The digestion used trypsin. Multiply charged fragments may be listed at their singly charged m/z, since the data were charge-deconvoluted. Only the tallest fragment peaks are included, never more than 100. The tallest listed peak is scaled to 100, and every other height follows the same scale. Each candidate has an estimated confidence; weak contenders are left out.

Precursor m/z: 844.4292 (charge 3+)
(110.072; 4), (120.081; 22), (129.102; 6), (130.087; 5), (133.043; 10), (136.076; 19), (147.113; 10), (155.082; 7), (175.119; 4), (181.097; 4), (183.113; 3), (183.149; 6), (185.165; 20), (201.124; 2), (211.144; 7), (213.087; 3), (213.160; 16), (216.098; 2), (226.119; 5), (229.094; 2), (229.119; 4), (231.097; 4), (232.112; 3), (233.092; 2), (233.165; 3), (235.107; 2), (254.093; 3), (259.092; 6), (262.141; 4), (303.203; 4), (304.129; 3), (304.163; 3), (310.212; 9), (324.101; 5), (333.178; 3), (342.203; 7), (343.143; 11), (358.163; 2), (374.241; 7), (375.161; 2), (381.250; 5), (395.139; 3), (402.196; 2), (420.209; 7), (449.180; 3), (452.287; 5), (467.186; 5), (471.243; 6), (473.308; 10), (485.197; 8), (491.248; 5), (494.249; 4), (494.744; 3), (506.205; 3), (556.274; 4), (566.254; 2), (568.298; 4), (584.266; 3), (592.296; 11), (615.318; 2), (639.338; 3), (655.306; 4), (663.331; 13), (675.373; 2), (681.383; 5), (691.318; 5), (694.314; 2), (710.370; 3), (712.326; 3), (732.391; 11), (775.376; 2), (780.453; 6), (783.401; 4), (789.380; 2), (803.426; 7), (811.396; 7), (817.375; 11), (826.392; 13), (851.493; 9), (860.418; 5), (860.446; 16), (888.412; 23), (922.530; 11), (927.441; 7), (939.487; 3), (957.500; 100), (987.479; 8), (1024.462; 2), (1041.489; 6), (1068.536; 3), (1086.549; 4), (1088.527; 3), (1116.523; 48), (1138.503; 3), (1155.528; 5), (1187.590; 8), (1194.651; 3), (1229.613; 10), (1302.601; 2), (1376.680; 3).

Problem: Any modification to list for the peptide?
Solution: Reportable modification: yes; carbamidomethylation on C11.

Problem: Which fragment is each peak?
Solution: y11 at 957.50 | a2 at 185.17 | immonium Y at 136.08 | y10 at 860.45 | b2 at 213.16 | y8 at 732.39 | b9 at 922.53 | y1 at 147.11 | immonium C(cam) at 133.04 | y5 at 473.31 | internal PIV at 310.21 | b8 at 851.49 | y13 at 1187.59 | internal PGAGSD at 485.20 | internal PG at 155.08 | b3 at 342.20 | internal PI at 211.14 | y4 at 374.24 | y9 at 803.43 | b4 at 471.24 | internal PI-CO at 183.15 | b7 at 780.45 | y1-H2O at 129.10 | internal EE at 259.09 | internal PIVA at 381.25 | b6 at 681.38 | internal PGA at 226.12 | internal PIVAA at 452.29 | y1-NH3 at 130.09 | internal YC[Carbamidomethyl] at 324.10 | y3 at 303.20 | y12 at 1086.55 | b5 at 568.30 | internal TE at 231.10 | internal VE at 229.12 | y11-H2O at 939.49 | internal VT-H2O at 183.11 | y12-H2O at 1068.54 | internal TE-H2O at 213.09 | internal AYC[Carbamidomethyl] at 395.14 | internal VT at 201.12 | internal AGS at 216.10 | internal VEE at 358.16 | y7 at 675.37 | internal AY at 235.11

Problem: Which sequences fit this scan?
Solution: LVEEPIVAAYC[Carbamidomethyl]VTEPGAGSDVAGVK, 99%